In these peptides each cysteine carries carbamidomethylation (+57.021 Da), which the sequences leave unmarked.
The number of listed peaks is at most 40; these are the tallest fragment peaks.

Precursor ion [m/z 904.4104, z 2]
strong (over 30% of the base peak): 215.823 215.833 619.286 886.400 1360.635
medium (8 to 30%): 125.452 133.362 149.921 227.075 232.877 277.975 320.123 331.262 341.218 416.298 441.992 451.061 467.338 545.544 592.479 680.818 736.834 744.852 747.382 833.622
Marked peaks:
ion	m/z
y6	619.286
y7	747.382
y12	1360.635
y12^2	680.818
y13^2	744.852
b3	320.123
Peptide call: FGDQPCDQLKPSACGK
Estimated probability: 0.90
Modifications: only the fixed ones | Elemental formula: C75H118N22O26S2 | Intensity explained: 37% | Bonds covered: 4 of 15 | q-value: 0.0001 | From protein: C-type lectin domain-containing protein (LOC115589121, A0A671TQJ0) | Order not shown by the fragments: F1-D3, P5-L9, P11-K16

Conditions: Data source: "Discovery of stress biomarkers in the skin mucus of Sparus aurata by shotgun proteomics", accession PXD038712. The material is from Sparus aurata. Conditions of this sample: material: skin mucus; treatment: hypoxia. Proteolytic enzyme: trypsin. Recorded on Q Exactive.